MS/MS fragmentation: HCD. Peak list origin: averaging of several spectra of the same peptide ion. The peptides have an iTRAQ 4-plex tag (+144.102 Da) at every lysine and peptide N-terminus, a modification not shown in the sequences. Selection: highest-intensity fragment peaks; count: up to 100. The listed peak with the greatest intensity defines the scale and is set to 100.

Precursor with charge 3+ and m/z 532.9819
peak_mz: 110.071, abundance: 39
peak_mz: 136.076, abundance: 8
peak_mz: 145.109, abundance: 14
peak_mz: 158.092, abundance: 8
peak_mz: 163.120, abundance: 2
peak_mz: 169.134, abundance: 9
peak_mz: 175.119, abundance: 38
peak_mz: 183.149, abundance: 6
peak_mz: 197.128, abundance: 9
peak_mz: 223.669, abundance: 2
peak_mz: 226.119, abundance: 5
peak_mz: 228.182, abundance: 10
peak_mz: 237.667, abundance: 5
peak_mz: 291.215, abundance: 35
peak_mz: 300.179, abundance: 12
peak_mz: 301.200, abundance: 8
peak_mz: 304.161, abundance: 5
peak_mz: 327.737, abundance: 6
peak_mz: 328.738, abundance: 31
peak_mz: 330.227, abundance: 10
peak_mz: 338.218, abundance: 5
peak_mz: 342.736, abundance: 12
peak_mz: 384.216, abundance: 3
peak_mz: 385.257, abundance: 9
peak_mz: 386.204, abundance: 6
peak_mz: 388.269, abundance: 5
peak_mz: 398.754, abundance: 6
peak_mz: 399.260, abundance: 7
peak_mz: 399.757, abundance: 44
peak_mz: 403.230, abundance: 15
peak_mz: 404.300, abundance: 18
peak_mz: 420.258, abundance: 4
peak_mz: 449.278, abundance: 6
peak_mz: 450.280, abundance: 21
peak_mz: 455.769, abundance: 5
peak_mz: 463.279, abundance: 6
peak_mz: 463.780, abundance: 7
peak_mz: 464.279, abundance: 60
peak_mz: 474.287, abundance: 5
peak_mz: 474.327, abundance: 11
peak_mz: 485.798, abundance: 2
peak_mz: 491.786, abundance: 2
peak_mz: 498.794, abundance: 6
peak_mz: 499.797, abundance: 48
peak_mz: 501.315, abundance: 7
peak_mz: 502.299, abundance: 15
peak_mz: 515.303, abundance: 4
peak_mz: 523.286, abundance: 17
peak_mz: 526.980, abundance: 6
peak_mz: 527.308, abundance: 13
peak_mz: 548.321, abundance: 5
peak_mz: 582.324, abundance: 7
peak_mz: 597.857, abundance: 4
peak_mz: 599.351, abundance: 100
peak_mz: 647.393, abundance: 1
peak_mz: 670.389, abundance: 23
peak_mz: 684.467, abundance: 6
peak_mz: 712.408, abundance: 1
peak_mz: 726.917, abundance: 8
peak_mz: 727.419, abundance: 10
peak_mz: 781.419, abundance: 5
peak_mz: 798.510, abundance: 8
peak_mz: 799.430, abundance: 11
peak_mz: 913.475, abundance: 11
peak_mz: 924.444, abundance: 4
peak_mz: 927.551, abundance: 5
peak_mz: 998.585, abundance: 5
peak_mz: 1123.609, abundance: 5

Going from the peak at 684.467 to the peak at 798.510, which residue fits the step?
That is a gap of 114.043, so it matches asparagine (N) (residue mass 114.043).

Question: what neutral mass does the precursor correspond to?
1595.924 Da, i.e. (m/z − 1.00728) × 3.

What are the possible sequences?
GKPINEAPVVER
Certainty: 99%
Other contenders: none

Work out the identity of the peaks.
175.12 y1, 304.16 y2, 403.23 y3, 502.30 y4, 599.35 y5, 300.18 y5++, 670.39 y6, 799.43 y7, 913.48 y8, 1123.61 y10, 474.33 b2, 237.67 b2++, 684.47 b4, 342.74 b4++, 798.51 b5, 399.76 b5++, 927.55 b6, 464.28 b6++, 998.59 b7, 499.80 b7++, 548.32 b8++, 597.86 b9++, 647.39 b10++, 158.09 y1-NH3, 386.20 y3-NH3, 582.32 y5-NH3, 781.42 y7-H2O, 455.77 b6-NH3++, 526.98 precursor-H2O+++, 527.31 precursor-NH3+++, 169.13 internal PV-CO, 197.13 internal PV, 145.11 tag ion

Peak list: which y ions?
y1, y2, y3, y4, y5, y6, y7, y8 and y10.

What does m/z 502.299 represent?
What appears at m/z 502.299 is y4, namely the last 4 residues (VVER), charge 1+.